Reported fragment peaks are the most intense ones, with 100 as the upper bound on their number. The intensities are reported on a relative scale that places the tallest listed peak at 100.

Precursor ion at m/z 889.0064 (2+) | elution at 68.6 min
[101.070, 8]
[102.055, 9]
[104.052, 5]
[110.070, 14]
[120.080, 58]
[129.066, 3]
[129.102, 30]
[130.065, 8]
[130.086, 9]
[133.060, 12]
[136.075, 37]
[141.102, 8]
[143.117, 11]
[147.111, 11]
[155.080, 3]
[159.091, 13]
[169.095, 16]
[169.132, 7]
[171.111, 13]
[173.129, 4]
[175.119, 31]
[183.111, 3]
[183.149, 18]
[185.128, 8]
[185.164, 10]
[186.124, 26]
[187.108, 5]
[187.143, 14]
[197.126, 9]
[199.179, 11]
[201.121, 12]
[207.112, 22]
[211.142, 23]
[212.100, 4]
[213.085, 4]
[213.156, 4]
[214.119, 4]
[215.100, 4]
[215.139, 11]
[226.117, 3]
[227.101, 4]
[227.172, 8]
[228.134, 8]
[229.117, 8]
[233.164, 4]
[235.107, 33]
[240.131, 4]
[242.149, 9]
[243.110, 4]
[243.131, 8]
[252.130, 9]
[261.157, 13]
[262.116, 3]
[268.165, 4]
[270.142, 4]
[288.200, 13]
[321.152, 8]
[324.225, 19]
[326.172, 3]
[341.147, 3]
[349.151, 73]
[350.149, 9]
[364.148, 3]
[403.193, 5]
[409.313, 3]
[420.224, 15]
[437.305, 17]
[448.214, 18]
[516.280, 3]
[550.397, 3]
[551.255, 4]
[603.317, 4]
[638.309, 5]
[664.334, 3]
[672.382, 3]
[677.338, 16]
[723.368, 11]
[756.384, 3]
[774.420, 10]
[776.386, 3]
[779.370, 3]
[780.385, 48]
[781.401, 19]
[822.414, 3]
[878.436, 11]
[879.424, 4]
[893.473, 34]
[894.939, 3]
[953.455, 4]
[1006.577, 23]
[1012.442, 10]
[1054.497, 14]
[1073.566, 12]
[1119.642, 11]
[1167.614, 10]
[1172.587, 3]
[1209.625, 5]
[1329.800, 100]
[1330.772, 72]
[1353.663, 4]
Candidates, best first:
  SFNVPLLLLGGGGYTIR - very strong, 99%
PTMs: none | Precursor mass error: +2.7 ppm | Backbone bonds with an ion: 10 of 16 | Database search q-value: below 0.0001 | Stretches of unproven order: S1-F2, P5-L6, G11-T15
Interpreted peaks: 175.12 [y1], 288.20 [y2], 723.37 [y7], 780.39 [y8], 893.47 [y9], 1006.58 [y10], 1119.64 [y11], 1329.80 [y13], 235.11 [b2], 349.15 [b3], 448.21 [b4], 207.11 [a2], 321.15 [a3], 143.12 [int(LG-CO)], 169.13 [int(VP-CO)], 171.11 [int(LG)], 183.15 [int(PL-CO)], 186.12 [int(NV-CO)], 187.14 [int(TI-CO)], 197.13 [int(VP)], 199.18 [int(LL-CO)], 211.14 [int(PL)], 214.12 [int(NV)], 215.14 [int(TI)], 227.17 [int(LL)], 228.13 [int(LGG)], 262.12 [int(FN)], 324.23 [int(PLL)], 437.31 [int(PLLL)], 120.08 [immonium F], 136.08 [immonium Y]

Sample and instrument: The sample is from Arabidopsis thaliana. Sample conditions: strain: Col-0; material: seedling nuclei; time: 15-day-old seedlings; medium: MS medium with 1% sucrose; extract: nuclear protein extract. Proteins were subjected to digestion with trypsin. Instrument = Q Exactive Plus.